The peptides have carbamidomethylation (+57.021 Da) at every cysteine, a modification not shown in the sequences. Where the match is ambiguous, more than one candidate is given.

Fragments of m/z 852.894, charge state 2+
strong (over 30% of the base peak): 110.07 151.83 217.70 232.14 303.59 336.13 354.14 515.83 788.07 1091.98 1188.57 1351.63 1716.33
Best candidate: SEHYTNEEIQIEGR 60%
Measured neutral mass: 1703.773 Da
Peaks accounted for: 110.07 is immonium H | 232.14 is y2 | 336.13 is b3-H2O | 354.14 is b3 | 1188.57 is y10 | 1351.63 is y11

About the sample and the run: Sample organism: Anncaliia algerae. Sample details: material: purified polar tubes from germinated spores; extract: total extract: 2.5% SDS with 100 mM DTT. Digestion: trypsin. Acquisition: HCD on Q Exactive HF.